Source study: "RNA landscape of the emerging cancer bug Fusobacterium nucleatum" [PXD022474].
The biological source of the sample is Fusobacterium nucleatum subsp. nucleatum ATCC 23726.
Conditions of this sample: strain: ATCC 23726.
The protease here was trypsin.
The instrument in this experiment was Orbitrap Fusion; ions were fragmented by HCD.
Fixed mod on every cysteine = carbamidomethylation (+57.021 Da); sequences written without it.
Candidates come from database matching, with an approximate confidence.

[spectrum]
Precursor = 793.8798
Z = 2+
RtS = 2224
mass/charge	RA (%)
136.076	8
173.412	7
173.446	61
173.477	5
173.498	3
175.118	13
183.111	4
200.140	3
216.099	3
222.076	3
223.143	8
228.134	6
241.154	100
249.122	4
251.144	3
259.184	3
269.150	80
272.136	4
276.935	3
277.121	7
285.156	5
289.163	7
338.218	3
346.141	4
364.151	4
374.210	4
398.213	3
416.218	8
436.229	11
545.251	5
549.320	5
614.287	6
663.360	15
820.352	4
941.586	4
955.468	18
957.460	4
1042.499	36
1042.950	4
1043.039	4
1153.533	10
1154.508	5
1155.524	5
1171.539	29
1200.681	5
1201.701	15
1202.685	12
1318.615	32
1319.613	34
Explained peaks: 175.118: y1 +R, 289.163: y2 +N, 436.229: y3 +F, 549.320: y4 +I, 663.360: y5 +N, 955.468: y7 +YE, 1042.499: y8 +S, 1171.539: y9 +E, 1318.615: y10 +F, 269.150: b2 +[Delta:H(2)C(2)]-EL, 416.218: b3 +F, 272.136: y2-NH3, 1153.533: y9-H2O, 1154.508: y9-NH3, 251.144: b2-H2O, 398.213: b3-H2O, 614.287: b5-H2O, 241.154: a2, 200.140: int(NI-CO), 228.134: int(NI), 249.122: int(FE-CO), 277.121: int(FE), 346.141: int(FES-H2O), 364.151: int(FES), 136.076: imm(Y), 1319.613: y10 13C
Best hit: [Delta:H(2)C(2)]-ELFESYENIFNR (85%) or anything else (15%)
Modifications: an acetaldehyde adduct on the N-terminus; Monoisotopic mass: 1585.7413 Da; Explained intensity: 72%; From protein: Uncharacterized protein (HMPREF0397_1798, D5RF13)